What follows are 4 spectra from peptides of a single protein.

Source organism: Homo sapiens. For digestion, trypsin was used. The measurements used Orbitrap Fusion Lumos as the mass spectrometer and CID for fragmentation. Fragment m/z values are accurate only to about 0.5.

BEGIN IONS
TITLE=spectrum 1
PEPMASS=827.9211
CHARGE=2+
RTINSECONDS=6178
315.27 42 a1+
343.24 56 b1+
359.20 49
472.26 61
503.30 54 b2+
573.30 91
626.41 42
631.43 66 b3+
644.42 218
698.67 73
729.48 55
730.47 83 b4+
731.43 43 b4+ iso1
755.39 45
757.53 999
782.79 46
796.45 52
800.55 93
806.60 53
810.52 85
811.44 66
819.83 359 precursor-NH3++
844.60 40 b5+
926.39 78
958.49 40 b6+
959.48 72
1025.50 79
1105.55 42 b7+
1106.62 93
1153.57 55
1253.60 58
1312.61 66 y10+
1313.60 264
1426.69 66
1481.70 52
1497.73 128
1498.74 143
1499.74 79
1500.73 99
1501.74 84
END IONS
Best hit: (tmt)-IC(cam)QVNNFFNNR 0.99

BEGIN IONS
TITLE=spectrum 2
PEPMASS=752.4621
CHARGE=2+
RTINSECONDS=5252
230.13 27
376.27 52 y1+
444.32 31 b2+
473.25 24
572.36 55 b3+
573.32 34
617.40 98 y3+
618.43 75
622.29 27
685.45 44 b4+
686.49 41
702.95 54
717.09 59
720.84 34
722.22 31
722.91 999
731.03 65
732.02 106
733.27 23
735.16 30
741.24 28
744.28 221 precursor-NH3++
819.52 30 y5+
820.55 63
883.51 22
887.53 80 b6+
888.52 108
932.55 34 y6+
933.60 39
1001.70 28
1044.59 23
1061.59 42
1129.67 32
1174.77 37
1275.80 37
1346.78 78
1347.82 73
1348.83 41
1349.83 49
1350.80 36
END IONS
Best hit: (tmt)-TIQISDIQK(tmt) 0.99

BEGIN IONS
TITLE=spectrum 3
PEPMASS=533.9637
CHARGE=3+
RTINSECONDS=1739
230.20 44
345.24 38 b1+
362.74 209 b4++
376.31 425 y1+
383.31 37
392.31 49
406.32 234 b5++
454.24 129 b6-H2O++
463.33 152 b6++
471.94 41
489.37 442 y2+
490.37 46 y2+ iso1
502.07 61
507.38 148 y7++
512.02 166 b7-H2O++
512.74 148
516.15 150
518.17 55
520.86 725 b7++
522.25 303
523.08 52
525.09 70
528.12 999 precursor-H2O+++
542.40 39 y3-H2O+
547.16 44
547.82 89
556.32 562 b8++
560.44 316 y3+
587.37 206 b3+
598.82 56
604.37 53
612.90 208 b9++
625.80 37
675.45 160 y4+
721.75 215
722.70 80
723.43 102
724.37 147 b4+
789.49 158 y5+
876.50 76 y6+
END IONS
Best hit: (tmt)-DLEHSNDALK(tmt) 0.99

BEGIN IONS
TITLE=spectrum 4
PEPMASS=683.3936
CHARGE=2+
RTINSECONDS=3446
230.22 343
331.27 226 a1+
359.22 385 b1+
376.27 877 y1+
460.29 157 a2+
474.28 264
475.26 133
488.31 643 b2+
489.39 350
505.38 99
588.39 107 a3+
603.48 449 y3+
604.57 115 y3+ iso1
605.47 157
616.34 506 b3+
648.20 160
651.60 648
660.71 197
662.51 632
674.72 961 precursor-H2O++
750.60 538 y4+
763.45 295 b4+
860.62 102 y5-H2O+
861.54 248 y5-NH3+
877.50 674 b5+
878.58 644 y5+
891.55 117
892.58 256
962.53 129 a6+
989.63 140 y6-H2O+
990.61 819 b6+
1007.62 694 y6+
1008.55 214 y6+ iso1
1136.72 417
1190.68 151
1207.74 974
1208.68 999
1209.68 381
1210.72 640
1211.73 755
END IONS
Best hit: (tmt)-EEQFNIK(tmt) 0.99

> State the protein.
Centromere-associated protein E (CENPE, Q02224).